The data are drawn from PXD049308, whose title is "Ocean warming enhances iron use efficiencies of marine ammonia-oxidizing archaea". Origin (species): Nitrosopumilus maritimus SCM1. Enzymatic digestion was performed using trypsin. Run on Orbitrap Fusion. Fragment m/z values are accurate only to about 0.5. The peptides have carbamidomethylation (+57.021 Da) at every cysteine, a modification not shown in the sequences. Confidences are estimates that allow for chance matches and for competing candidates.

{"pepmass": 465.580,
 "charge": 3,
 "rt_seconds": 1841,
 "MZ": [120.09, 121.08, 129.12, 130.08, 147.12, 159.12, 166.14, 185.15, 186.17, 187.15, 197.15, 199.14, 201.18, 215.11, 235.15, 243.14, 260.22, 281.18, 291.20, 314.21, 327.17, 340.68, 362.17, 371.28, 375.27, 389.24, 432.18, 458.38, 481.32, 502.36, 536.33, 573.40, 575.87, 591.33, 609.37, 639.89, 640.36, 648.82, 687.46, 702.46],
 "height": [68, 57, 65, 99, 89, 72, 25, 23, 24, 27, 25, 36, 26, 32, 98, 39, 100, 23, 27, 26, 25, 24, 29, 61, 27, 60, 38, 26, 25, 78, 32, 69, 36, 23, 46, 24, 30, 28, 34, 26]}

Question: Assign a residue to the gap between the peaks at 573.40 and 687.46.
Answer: Observed 114.06, residue mass 114.04, matched to asparagine (N).

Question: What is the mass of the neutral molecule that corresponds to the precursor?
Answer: Mass (neutral) 1393.718 Da, computed as (m/z − 1.00728) × 3.

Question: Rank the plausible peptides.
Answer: VPHMGWNALEIK, 99%

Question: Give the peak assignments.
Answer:
260.22 y2
147.12 y1
502.36 y4
159.12 Imm-W
573.40 y5
129.12 y1-H2O
389.24 y3
687.46 y6
648.82 y11^2
197.15 b2

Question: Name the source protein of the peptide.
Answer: Imidazole glycerol phosphate synthase subunit HisH (hisH, A9A5X2), residues 112 to 123.